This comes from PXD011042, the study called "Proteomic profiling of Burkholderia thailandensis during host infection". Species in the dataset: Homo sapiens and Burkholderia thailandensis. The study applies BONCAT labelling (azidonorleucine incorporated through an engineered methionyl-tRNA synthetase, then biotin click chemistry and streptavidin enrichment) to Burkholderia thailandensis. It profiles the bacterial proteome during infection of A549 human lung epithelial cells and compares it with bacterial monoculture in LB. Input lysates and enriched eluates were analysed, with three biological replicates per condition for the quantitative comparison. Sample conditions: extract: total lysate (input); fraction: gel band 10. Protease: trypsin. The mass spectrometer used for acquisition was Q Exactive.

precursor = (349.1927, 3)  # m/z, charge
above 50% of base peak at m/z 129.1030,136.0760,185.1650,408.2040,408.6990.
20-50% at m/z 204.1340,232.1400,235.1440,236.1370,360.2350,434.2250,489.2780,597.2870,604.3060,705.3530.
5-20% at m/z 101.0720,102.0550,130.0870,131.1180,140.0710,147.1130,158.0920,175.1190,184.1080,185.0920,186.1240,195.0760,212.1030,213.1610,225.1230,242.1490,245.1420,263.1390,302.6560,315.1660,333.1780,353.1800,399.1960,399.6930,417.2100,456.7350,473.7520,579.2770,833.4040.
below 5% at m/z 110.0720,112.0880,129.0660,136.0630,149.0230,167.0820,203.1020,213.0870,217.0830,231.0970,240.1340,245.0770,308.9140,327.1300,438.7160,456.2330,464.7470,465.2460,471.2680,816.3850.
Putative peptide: VIQTDEKGR
P(correct): 0.99
Modified residues: none; Molecular formula: C43H76N14O16; Theoretical neutral mass: 1044.5564 Da; Precursor mass error: -0.1 ppm; Share of listed intensity explained: 56%; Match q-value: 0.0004; Source protein: Polyribonucleotide nucleotidyltransferase (pnp, Q2SZN9); Precursor neutral mass: 1044.556 Da
Fragment matches:
y7-NH3++ 408.6990
y7-H2O++ 408.2040
a2+ 185.1650
y6+ 705.3530
y2+ 232.1400
y4-H2O++ 236.1370
y5+ 604.3060
y3+ 360.2350
y4+ 489.2780
y6++ 353.1800
y7++ 417.2100
int(IQ) 242.1490
immonium Q 101.0720
y1+ 175.1190
y8++ 473.7520
y4++ 245.1420
int(EKG) 315.1660
y5++ 302.6560
b2+ 213.1610
immonium E 102.0550
y7+ 833.4040
int(KG) 186.1240
y1-NH3+ 158.0920
y4-H2O+ 471.2680
int(TD) 217.0830
y7-NH3+ 816.3850
y8-H2O++ isotope 465.2460
y8-H2O++ 464.7470
immonium R-NH3 112.0880
int(DE) 245.0770